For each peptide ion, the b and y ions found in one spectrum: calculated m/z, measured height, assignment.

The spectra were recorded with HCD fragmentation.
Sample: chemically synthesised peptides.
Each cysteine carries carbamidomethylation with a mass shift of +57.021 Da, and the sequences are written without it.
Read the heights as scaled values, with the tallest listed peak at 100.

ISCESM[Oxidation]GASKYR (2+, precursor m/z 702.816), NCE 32
* 646.274 -- 100 (y11(2+))
* 602.758 -- 76 (y10(2+))
* 681.368 -- 61 (y6)
* 915.435 -- 56 (y8)
* 1044.478 -- 32 (y9)
* 553.309 -- 30 (y4)
* 828.403 -- 24 (y7)
* 338.182 -- 19 (y2)
* 1204.509 -- 19 (y10)
* 175.119 -- 17 (y1)
* 201.123 -- 16 (b2)
* 458.221 -- 13 (y8(2+))
* 1291.541 -- 13 (y11)
* 624.346 -- 12 (y5)
* 466.277 -- 9 (y3)
* 490.197 -- 9 (b4)
* 361.154 -- 7 (b3)
* 522.743 -- 7 (y9(2+))
* 414.705 -- 2 (y7(2+))
* 1230.513 -- 1 (b11)

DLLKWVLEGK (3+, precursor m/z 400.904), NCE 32
* 204.134 -- 100 (y2)
* 446.261 -- 84 (y4)
* 731.409 -- 71 (y6)
* 333.177 -- 49 (y3)
* 229.118 -- 34 (b2)
* 545.329 -- 34 (y5)
* 656.377 -- 28 (b5)
* 147.113 -- 21 (y1)
* 430.255 -- 19 (y7(2+))
* 342.202 -- 14 (b3)
* 859.504 -- 9 (y7)
* 755.445 -- 8 (b6)
* 470.297 -- 7 (b4)
* 486.797 -- 4 (y8(2+))
* 223.634 -- 3 (y4(2+))

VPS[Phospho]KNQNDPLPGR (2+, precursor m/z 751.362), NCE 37
* 539.330 -- 100 (y5)
* 329.193 -- 31 (y3)
* 896.458 -- 16 (y8)
* 1010.501 -- 15 (y9)
* 768.400 -- 8 (y7)
* 175.119 -- 7 (y1)
* 654.357 -- 4 (y6)
* 232.140 -- 3 (y2)
* 1138.596 -- 3 (y10)
* 197.128 -- 2 (b2)
* 442.277 -- 2 (y4)
* 569.802 -- 2 (y10(2+))

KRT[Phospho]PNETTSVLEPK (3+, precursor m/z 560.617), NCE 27
* 244.166 -- 100 (y2)
* 718.843 -- 52 (b12(2+))
* 607.817 -- 40 (y11(2+))
* 773.440 -- 36 (y7)
* 672.393 -- 35 (y6)
* 403.681 -- 31 (b6(2+))
* 874.488 -- 29 (y8)
* 454.205 -- 20 (b7(2+))
* 654.321 -- 16 (b11(2+))
* 466.217 -- 15 (b3)
* 486.292 -- 15 (y4)
* 147.113 -- 13 (y1)
* 597.779 -- 12 (b10(2+))
* 548.245 -- 11 (b9(2+))
* 585.361 -- 9 (y5)
* 806.356 -- 8 (b6)
* 1003.531 -- 8 (y9)
* 339.160 -- 7 (b5(2+))
* 504.729 -- 6 (b8(2+))
* 776.374 -- 6 (y13(2+))
* 187.108 -- 5 (y3(2+))
* 373.208 -- 5 (y3)
* 677.313 -- 4 (b5)
* 285.203 -- 3 (b2)
* 437.748 -- 3 (y8(2+))
* 502.269 -- 3 (y9(2+))

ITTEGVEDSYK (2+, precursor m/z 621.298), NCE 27
* 1027.458 -- 100 (y9)
* 797.368 -- 67 (y7)
* 215.139 -- 45 (b2)
* 1128.505 -- 36 (y10)
* 926.410 -- 32 (y8)
* 641.278 -- 19 (y5)
* 514.233 -- 13 (y9(2+))
* 397.208 -- 9 (y3)
* 740.346 -- 9 (y6)
* 512.235 -- 8 (y4)
* 564.756 -- 8 (y10(2+))
* 147.113 -- 4 (y1)
* 310.176 -- 3 (y2)
* 445.229 -- 3 (b4)
* 463.709 -- 2 (y8(2+))

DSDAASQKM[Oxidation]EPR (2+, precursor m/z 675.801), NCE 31
* 272.172 -- 100 (y2)
* 891.435 -- 50 (y7)
* 318.093 -- 46 (b3)
* 517.258 -- 43 (y9(2+))
* 389.130 -- 35 (b4)
* 618.288 -- 28 (y11(2+))
* 962.472 -- 26 (y8)
* 175.119 -- 24 (y1)
* 548.250 -- 24 (y4)
* 460.167 -- 22 (b5)
* 446.221 -- 20 (y7(2+))
* 481.740 -- 19 (y8(2+))
* 574.772 -- 19 (y10(2+))
* 804.403 -- 19 (y6)
* 1079.431 -- 17 (b10)
* 203.066 -- 10 (b2)
* 1033.510 -- 9 (y9)

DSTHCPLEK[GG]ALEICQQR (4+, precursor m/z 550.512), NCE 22
* 748.346 -- 100 (b12(2+))
* 591.267 -- 99 (y4)
* 694.851 -- 67 (y10(2+))
* 431.236 -- 53 (y3)
* 630.330 -- 40 (y9(2+))
* 704.351 -- 34 (y5)
* 804.888 -- 31 (b13(2+))
* 296.137 -- 25 (y4(2+))
* 666.328 -- 23 (y15(3+))
* 683.825 -- 22 (b11(2+))
* 352.679 -- 21 (y5(2+))
* 406.174 -- 18 (b7(2+))
* 601.203 -- 17 (b5)
* 303.178 -- 15 (y2)
* 499.233 -- 15 (b12(3+))
* 811.340 -- 14 (b7)
* 940.383 -- 14 (b8)
* 627.283 -- 13 (b10(2+))
* 470.695 -- 11 (b8(2+))
* 833.393 -- 11 (y6)
* 591.764 -- 9 (b9(2+))
* 175.119 -- 8 (y1)
* 349.632 -- 8 (b6(2+))
* 751.393 -- 8 (y11(2+))
* 203.066 -- 6 (b2)
* 509.261 -- 6 (y8(2+))
* 698.256 -- 6 (b6)
* 1017.515 -- 6 (y8)
* 473.742 -- 5 (y7(2+))
* 590.271 -- 5 (b14(3+))
* 456.219 -- 4 (b11(3+))
* 946.477 -- 4 (y7)

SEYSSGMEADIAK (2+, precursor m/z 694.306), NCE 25
* 1008.467 -- 100 (y10)
* 217.082 -- 99 (b2)
* 921.435 -- 80 (y9)
* 1171.530 -- 67 (y11)
* 834.403 -- 61 (y8)
* 586.269 -- 52 (y11(2+))
* 380.145 -- 36 (b3)
* 646.341 -- 24 (y6)
* 218.150 -- 16 (y2)
* 777.381 -- 16 (y7)
* 467.177 -- 13 (b4)
* 517.298 -- 13 (y5)
* 446.261 -- 8 (y4)
* 331.234 -- 7 (y3)
* 147.113 -- 6 (y1)
* 461.221 -- 4 (y9(2+))
* 504.737 -- 3 (y10(2+))
* 742.271 -- 3 (b7)
* 1057.378 -- 3 (b10)
* 554.209 -- 2 (b5)
* 611.231 -- 2 (b6)
* 871.314 -- 2 (b8)
* 1170.462 -- 2 (b11)
* 650.790 -- 1 (y12(2+))
* 942.351 -- 1 (b9)